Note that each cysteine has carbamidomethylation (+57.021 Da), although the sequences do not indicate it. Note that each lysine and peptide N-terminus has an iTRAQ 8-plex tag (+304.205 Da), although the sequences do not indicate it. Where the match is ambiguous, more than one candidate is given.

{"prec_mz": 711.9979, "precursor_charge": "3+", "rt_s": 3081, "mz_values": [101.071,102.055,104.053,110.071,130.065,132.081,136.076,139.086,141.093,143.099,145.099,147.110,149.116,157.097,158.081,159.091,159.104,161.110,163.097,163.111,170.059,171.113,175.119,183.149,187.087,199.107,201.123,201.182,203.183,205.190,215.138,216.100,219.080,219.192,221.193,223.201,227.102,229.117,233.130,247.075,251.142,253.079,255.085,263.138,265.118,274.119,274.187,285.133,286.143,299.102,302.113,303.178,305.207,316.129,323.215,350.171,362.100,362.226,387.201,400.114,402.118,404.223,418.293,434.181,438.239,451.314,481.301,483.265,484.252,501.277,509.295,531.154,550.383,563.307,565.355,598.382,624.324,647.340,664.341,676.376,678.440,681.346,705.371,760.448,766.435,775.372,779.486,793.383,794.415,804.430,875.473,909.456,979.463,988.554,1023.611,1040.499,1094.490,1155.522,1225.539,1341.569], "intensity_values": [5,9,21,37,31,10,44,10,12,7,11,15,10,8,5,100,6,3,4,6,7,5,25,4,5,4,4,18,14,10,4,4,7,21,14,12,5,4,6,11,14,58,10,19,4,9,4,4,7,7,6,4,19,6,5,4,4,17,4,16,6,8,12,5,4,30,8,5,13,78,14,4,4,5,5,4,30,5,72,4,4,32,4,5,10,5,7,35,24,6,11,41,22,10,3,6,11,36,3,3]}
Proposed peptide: GFDGLDMDWEYPTQR (99%)
Mass error: -2.9 ppm
Bond coverage: 12 of 14
Termini: one end was not made by the enzyme
Stretches of unproven order: G1-F2, L5-D6
Fragment annotation: 175.119 (y1), 303.178 (y2), 404.223 (y3), 501.277 (y4), 251.142 (y4 2+), 664.341 (y5), 793.383 (y6), 979.463 (y7), 1094.490 (y8), 1225.539 (y9), 509.295 (b2), 624.324 (b3), 681.346 (b4), 909.456 (b6), 1040.499 (b7), 1155.522 (b8), 387.201 (y3-NH3), 483.265 (y4-H2O), 484.252 (y4-NH3), 775.372 (y6-H2O), 481.301 (a2), 171.113 (internal GL), 199.107 (internal PT), 201.123 (internal LD-CO), 219.080 (internal DM-CO), 229.117 (internal LD), 247.075 (internal DM), 274.119 (internal DW-CO), 302.113 (internal DW), 316.129 (internal WE), 362.100 (internal DMD), 101.071 (imm. Q), 102.055 (imm. E), 104.053 (imm. M), 136.076 (imm. Y), 159.091 (imm. W)

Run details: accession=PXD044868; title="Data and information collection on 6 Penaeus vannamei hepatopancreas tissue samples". This sample is of Penaeus vannamei origin. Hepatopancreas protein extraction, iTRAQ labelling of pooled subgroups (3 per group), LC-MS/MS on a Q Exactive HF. Experimental condition: material: hepatopancreas; treatment: white spot syndrome virus infection; time: 12 h post infection. Digestion was done with trypsin. MS/MS acquired on Q Exactive HF.